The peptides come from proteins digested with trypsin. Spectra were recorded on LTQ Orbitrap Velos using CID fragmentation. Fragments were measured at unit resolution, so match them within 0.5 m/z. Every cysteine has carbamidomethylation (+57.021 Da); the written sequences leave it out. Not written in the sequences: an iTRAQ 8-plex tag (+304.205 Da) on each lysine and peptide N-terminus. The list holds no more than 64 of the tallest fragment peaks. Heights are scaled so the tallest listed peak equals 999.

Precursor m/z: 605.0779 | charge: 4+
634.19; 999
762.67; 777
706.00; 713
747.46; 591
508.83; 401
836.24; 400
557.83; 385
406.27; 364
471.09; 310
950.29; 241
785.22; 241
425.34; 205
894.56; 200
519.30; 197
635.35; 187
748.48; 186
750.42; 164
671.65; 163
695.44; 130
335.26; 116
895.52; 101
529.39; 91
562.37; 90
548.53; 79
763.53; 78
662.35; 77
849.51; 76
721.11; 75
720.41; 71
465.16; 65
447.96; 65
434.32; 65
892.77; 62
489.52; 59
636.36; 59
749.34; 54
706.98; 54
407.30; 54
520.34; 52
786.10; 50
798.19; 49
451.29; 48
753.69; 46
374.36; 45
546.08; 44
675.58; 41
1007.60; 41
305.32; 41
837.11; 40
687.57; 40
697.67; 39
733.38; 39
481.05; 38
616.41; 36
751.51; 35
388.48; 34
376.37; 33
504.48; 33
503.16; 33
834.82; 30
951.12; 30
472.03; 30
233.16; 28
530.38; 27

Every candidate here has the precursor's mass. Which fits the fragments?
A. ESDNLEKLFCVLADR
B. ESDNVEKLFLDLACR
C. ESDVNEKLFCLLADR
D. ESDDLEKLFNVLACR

Best fit: B

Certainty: firm
Fragment ions: 335.26: y2; 406.27: y3; 519.30: y4; 634.19: y5; 747.46: y6; 894.56: y7; 447.96: y7(2+); 1007.60: y8; 504.48: y8(2+); 785.22: y10(2+); 434.32: b1; 750.42: b4; 849.51: b5; 425.34: b5(2+); 706.00: b7(2+); 762.67: b8(2+); 836.24: b9(2+); 892.77: b10(2+); 950.29: b11(2+); 616.41: y5-18; 733.38: b4-17; 407.30: y3 iso1; 520.34: y4 iso1; 635.35: y5 iso1; 748.48: y6 iso1; 751.51: b4 iso1; 895.52: y7 iso1